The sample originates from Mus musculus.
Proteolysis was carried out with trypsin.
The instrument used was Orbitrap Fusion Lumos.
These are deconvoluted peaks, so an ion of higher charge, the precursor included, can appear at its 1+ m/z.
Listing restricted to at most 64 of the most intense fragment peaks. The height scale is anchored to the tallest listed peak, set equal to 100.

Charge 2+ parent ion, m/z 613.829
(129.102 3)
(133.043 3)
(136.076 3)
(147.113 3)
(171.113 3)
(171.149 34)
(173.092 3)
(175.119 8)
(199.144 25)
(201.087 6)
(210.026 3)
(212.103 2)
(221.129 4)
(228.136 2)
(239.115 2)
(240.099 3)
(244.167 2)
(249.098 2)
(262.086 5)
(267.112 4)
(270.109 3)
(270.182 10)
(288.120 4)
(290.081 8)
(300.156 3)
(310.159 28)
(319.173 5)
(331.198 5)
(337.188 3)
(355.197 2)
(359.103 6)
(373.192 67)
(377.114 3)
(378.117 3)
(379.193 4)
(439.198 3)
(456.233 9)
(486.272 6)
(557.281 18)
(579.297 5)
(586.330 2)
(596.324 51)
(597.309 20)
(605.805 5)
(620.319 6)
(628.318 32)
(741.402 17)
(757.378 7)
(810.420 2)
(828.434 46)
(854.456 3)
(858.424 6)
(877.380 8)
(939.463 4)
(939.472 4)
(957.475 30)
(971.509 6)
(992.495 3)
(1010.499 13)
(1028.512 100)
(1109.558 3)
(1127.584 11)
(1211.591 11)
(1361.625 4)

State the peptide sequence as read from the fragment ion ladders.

Taking the precursor at m/z 613.829 with its charge of 2+, we get a neutral mass of 1225.643 Da.

y fragments, read from the C-terminus, starting with one water and one proton (19.018):
y1 175.119: +156.101 = R
y3 319.173: +144.054 = a gap, perhaps G + S
y4 456.233: +137.060 = H
y5 557.281: +101.048 = T
y6 628.318: +71.037 = A
y7 741.402: +113.084 = L/I
y8 828.434: +87.032 = S
y9 957.475: +129.041 = E
y10 1028.512: +71.037 = A
y11 1127.584: +99.072 = V
Last y ion to MH+: 99.07 = V

b ions read from the N-terminal end; the starting point is a proton (1.007):
b2 199.144: +198.137 = tentatively V + V
b3 270.182: +71.038 = A

What the steps support is VVAESLATH{144.054}R; they leave the rest open. L stands for leucine or isoleucine, which have the same mass.

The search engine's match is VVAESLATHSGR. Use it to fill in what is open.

The gap of 144.054 is SG, calculated 144.053.
Whole peptide: calculated 1225.641 Da, measured 1225.643.

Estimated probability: 99%
Assignments:
| m/z | ion |
|---|---|
| 171.113 | int VA |
| 171.149 | a2 |
| 173.092 | int AT |
| 175.119 | y1 |
| 199.144 | b2 |
| 201.087 | int AE |
| 239.115 | int TH |
| 270.109 | int AES-18 |
| 270.182 | b3 |
| 288.120 | int AES |
| 300.156 | int VAE |
| 319.173 | y3 |
| 456.233 | y4 |
| 557.281 | y5 |
| 628.318 | y6 |
| 741.402 | y7 |
| 810.420 | y8-18 |
| 828.434 | y8 |
| 939.463 | y9-18 |
| 957.475 | y9 |
| 1010.499 | y10-18 |
| 1028.512 | y10 |
| 1127.584 | y11 |